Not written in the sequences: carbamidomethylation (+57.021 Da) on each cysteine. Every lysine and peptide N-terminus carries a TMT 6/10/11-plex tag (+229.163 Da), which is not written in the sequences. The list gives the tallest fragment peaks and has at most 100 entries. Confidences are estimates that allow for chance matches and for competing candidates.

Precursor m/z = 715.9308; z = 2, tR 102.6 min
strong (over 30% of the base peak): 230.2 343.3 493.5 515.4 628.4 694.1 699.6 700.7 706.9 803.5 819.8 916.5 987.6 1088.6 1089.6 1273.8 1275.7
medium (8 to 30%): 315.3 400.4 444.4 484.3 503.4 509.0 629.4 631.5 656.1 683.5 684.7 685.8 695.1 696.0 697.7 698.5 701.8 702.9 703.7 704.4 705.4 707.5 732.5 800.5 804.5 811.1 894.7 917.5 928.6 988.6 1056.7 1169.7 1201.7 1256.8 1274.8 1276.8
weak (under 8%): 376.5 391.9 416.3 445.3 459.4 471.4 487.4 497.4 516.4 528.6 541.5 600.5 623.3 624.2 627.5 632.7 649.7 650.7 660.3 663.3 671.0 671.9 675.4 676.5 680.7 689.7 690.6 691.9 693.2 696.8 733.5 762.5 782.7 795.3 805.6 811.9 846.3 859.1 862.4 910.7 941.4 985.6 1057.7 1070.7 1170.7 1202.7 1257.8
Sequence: LTAIATQGAISR
P(correct): 0.99
Molecular formula: C59[13C]4H112N17[15N]O19; Monoisotopic mass: 1429.8456 Da; Error: +1.0 ppm; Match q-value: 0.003; From protein: Neuropilin-2 (NRP2, O60462); Species: Homo sapiens; Observed mass: 1429.847 Da; Peptide ends: one end was not made by the enzyme; Residues the ladder does not order: none
Ions assigned:
503.4,y5
631.5,y6
732.5,y7
803.5,y8
916.5,y9
987.6,y10
1088.6,y11
343.3,b1
444.4,b2
515.4,b3
628.4,b4
699.6,b5
800.5,b6
928.6,b7
985.6,b8
1056.7,b9
1169.7,b10
1256.8,b11
1070.7,y11-H2O
497.4,b3-H2O
782.7,b6-H2O
910.7,b7-H2O
315.3,a1
416.3,a2
487.4,a3
600.5,a4
706.9,precursor-H2O^2
445.3,b2 iso1
516.4,b3 iso1
629.4,b4 iso1
632.7,y6 iso1
733.5,y7 iso1
804.5,y8 iso1
917.5,y9 iso1
988.6,y10 iso1
1057.7,b9 iso1
1089.6,y11 iso1
1170.7,b10 iso1
1257.8,b11 iso1

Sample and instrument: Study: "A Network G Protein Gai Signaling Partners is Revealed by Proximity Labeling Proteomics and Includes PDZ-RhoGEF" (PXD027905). The sample derives from Homo sapiens. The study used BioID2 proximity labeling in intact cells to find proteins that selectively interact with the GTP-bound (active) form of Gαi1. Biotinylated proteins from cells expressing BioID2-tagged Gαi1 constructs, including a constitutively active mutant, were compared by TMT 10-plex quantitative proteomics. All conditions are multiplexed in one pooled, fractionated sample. Peptides were produced with trypsin as the protease. Spectra were acquired by CID fragmentation; the instrument was Orbitrap Fusion. Fragment tolerance: 0.5 m/z.